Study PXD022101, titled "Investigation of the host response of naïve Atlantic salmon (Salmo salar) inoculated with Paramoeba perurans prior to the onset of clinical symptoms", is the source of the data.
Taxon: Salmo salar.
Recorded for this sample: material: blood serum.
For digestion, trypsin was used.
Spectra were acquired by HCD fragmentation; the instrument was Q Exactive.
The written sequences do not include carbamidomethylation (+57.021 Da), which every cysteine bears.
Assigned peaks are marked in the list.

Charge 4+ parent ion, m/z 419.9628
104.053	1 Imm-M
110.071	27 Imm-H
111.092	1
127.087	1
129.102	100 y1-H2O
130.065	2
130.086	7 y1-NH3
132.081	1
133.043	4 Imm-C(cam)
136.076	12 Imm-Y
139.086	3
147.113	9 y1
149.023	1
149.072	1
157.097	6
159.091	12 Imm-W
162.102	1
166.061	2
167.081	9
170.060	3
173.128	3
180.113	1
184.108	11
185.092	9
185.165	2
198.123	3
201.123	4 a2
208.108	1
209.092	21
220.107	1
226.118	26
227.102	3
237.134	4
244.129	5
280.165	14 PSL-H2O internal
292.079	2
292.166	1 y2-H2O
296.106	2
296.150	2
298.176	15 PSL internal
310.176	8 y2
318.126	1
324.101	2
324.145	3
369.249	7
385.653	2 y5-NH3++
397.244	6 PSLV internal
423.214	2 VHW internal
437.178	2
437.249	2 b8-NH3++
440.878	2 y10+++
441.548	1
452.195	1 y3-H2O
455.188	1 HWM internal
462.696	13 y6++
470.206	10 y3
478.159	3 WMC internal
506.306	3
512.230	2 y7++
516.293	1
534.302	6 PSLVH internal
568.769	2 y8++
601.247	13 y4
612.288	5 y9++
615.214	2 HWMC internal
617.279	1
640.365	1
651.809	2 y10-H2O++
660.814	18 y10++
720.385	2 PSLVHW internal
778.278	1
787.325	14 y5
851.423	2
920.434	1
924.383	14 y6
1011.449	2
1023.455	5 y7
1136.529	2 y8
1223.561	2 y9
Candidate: IDKPSLVHWMCYK
Confidence: confident
Modifications: only the fixed ones | Molecular formula: C77H117N19O19S2 | Monoisotopic mass: 1675.8215 Da | Intensity explained: 69% | Cleavages seen: 10 of 12 | Precursor neutral mass: 1675.822 Da | Order not fixed by the main ion series: I1-K3